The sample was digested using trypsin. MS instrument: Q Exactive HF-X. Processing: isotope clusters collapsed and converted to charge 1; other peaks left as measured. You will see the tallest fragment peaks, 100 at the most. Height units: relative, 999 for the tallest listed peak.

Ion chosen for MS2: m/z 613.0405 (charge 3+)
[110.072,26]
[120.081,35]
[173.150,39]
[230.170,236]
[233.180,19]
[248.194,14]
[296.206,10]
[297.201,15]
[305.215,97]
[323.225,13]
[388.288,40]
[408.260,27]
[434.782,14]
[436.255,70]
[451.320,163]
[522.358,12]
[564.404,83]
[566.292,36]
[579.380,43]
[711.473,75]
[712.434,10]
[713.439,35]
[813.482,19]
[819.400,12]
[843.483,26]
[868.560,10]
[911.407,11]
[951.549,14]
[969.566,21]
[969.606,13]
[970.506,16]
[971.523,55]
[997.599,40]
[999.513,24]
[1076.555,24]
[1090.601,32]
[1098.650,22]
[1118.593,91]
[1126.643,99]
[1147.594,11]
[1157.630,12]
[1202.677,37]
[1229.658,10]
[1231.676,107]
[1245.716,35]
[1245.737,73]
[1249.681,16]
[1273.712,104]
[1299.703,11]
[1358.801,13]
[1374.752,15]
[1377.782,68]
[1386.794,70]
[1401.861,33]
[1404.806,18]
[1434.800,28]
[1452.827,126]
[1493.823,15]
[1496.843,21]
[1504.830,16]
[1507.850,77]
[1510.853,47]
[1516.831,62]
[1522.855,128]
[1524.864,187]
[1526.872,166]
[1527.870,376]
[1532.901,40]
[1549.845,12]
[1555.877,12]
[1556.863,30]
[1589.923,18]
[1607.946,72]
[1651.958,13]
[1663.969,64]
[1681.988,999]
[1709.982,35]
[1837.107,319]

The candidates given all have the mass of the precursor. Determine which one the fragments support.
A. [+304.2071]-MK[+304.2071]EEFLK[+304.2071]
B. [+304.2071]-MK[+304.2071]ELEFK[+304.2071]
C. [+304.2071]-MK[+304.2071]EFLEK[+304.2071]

[+304.2071]-MK[+304.2071]EEFLK[+304.2071], option A. b and y ion matches: 12 for A, 8 for B and 8 for C.

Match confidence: 0.99
Peak identities: 451.320 [y1]; 564.404 [y2]; 711.473 [y3]; 969.566 [y5]; 1401.861 [y6]; 436.255 [b1]; 868.560 [b2]; 434.782 [b2++]; 997.599 [b3]; 1126.643 [b4]; 1273.712 [b5]; 1386.794 [b6]; 951.549 [y5-H2O]; 408.260 [a1]; 969.606 [a3]; 1098.650 [a4]; 1245.716 [a5]; 1358.801 [a6]; 1837.107 [precursor]; 120.081 [F immonium]; 305.215 [whole tag]